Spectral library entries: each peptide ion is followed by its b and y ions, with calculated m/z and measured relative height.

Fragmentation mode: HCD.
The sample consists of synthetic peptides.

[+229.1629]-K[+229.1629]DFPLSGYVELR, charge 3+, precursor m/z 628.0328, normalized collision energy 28
pic 175.12 / 14 y1
pic 288.20 / 38 y2
pic 294.22 / 2 b1^2+
pic 351.73 / 100 b2^2+
pic 425.27 / 36 b3^2+
pic 473.79 / 7 b4^2+
pic 517.29 / 2 y9^2+
pic 530.33 / 12 b5^2+
pic 573.85 / 7 b6^2+
pic 602.36 / 7 b7^2+
pic 683.89 / 10 b8^2+
pic 702.46 / 3 b2
pic 733.43 / 8 b9^2+
pic 736.40 / 5 y6
pic 797.95 / 30 b10^2+
pic 823.43 / 7 y7
pic 849.52 / 2 b3
pic 854.49 / 5 b11^2+
pic 936.51 / 3 y8
pic 1033.57 / 9 y9
pic 1180.64 / 11 y10

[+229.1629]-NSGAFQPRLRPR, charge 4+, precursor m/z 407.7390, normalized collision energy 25
pic 175.12 / 26 y1
pic 265.51 / 6 y6^3+
pic 272.17 / 8 y2
pic 308.19 / 5 y7^3+
pic 344.21 / 33 b1
pic 357.22 / 42 y8^3+
pic 380.90 / 17 y9^3+
pic 397.76 / 62 y6^2+
pic 399.90 / 15 y10^3+
pic 428.91 / 8 y11^3+
pic 431.25 / 39 b2
pic 452.93 / 14 b10^3+
pic 461.79 / 33 y7^2+
pic 485.28 / 20 b11^3+
pic 488.27 / 90 b3
pic 535.32 / 97 y8^2+
pic 559.30 / 100 b4
pic 570.84 / 45 y9^2+
pic 599.35 / 26 y10^2+
pic 642.87 / 27 y11^2+
pic 706.37 / 27 b5

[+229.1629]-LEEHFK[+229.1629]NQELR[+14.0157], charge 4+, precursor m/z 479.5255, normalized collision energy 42
pic 189.13 / 33 y1
pic 302.22 / 39 y2
pic 343.25 / 27 b1
pic 369.70 / 28 b4^2+
pic 414.91 / 3 b6^3+
pic 431.26 / 9 y3
pic 438.92 / 2 y8^3+
pic 443.24 / 2 b5^2+
pic 452.93 / 4 b7^3+
pic 472.30 / 71 b2
pic 495.61 / 3 b8^3+
pic 515.81 / 30 y6^2+
pic 559.32 / 8 y4
pic 589.35 / 34 y7^2+
pic 601.34 / 100 b3
pic 657.88 / 4 y8^2+
pic 673.36 / 15 y5
pic 678.89 / 1 b7^2+
pic 738.40 / 14 b4
pic 786.92 / 1 y10^2+
pic 885.47 / 2 b5

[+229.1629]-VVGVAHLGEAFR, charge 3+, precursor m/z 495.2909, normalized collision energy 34
pic 175.12 / 9 y1
pic 322.19 / 3 y2
pic 329.24 / 7 b1
pic 393.22 / 12 y3
pic 396.75 / 37 b6^2+
pic 415.22 / 18 y7^2+
pic 428.31 / 6 b2
pic 450.74 / 3 y8^2+
pic 453.29 / 6 b7^2+
pic 481.80 / 4 b8^2+
pic 485.33 / 27 b3
pic 522.27 / 5 y4
pic 528.78 / 1 y10^2+
pic 546.32 / 5 b9^2+
pic 578.32 / 2 y11^2+
pic 579.29 / 85 y5
pic 581.84 / 4 b10^2+
pic 584.40 / 42 b4
pic 655.43 / 100 b5
pic 692.37 / 63 y6
pic 792.49 / 3 b6
pic 829.43 / 9 y7
pic 900.47 / 4 y8

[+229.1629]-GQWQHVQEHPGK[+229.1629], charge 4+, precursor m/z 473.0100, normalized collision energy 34
pic 265.68 / 100 y3^2+
pic 334.21 / 3 y4^2+
pic 376.28 / 13 y1
pic 387.55 / 5 y8^3+
pic 398.73 / 1 y5^2+
pic 415.25 / 16 b2
pic 433.30 / 57 y2
pic 433.73 / 24 b5^2+
pic 453.90 / 4 b9^3+
pic 462.76 / 5 y6^2+
pic 483.26 / 13 b6^2+
pic 512.29 / 13 y7^2+
pic 530.35 / 45 y3
pic 547.29 / 20 b7^2+
pic 580.82 / 16 y8^2+
pic 601.33 / 10 b3
pic 611.81 / 30 b8^2+
pic 680.34 / 11 b9^2+
pic 729.39 / 15 b4
pic 866.45 / 5 b5
pic 965.52 / 3 b6
pic 1093.57 / 1 b7
pic 1222.62 / 3 b8

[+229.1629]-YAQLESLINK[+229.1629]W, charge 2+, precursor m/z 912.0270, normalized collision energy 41
pic 393.23 / 74 b1
pic 464.27 / 67 b2
pic 562.36 / 31 y2
pic 592.33 / 100 b3
pic 676.40 / 53 y3
pic 705.41 / 37 b4
pic 789.48 / 24 y4
pic 809.98 / 6 b10^2+
pic 834.46 / 66 b5
pic 902.57 / 9 y5
pic 921.49 / 74 b6
pic 989.60 / 22 y6
pic 1034.57 / 36 b7
pic 1118.64 / 16 y7
pic 1147.66 / 16 b8
pic 1231.72 / 8 y8
pic 1261.70 / 10 b9
pic 1359.78 / 2 y9
pic 1430.82 / 5 y10

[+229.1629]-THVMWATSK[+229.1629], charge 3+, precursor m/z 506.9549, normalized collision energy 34
pic 234.64 / 15 b2^2+
pic 284.18 / 28 b3^2+
pic 331.22 / 15 b1
pic 349.70 / 6 b4^2+
pic 376.28 / 27 y1
pic 442.74 / 4 b5^2+
pic 463.31 / 42 y2
pic 468.28 / 100 b2
pic 478.25 / 12 b6^2+
pic 564.36 / 57 y3
pic 567.35 / 51 b3
pic 635.39 / 46 y4
pic 698.39 / 34 b4
pic 821.47 / 19 y5
pic 884.47 / 2 b5
pic 952.51 / 3 y6
pic 955.50 / 1 b6

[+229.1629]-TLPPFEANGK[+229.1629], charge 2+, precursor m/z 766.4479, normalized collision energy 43
pic 331.22 / 100 b1
pic 376.28 / 11 y1
pic 433.30 / 19 y2
pic 444.30 / 37 b2
pic 496.27 / 3 y7^2+
pic 541.35 / 2 b3
pic 544.80 / 8 y8^2+
pic 547.34 / 15 y3
pic 618.38 / 19 y4
pic 747.42 / 9 y5
pic 894.49 / 6 y6
pic 991.54 / 12 y7
pic 1088.59 / 14 y8